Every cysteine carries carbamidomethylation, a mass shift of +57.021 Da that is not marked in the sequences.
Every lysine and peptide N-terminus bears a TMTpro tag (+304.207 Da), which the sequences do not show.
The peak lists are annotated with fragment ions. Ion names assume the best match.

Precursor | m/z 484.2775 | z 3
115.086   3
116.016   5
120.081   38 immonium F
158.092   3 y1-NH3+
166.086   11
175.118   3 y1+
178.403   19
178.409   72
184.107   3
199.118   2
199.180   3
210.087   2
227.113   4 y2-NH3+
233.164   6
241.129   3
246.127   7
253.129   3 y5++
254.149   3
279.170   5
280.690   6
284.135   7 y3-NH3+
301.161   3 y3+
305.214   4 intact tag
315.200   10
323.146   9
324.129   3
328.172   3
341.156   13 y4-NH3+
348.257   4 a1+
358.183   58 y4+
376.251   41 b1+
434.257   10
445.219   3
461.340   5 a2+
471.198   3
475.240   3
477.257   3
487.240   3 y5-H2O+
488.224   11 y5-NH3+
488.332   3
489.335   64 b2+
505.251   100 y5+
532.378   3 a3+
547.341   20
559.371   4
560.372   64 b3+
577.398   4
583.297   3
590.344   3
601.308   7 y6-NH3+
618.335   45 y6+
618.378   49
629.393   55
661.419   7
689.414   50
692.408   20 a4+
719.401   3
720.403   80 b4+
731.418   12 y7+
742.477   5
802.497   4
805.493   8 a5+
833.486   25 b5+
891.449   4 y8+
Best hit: AIACLLFGGS[-18.0106]R
Confidence in the match: very likely, 90%
Mods: dehydration on S10 | Chemical formula: C59[13C]7H108N16[15N]2O16S | Explained intensity: 61% | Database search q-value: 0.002 | Protein: DNA replication licensing factor MCM5 (MCM5, P33992) | Organism: Homo sapiens | Observed mass: 1449.811 Da | Order not fixed by the main ion series: G9-S10

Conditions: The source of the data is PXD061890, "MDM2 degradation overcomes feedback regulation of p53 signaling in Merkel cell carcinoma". This one is from Homo sapiens. Enzyme used for proteolysis: trypsin. Which instrument and fragmentation? Orbitrap Fusion Lumos and HCD.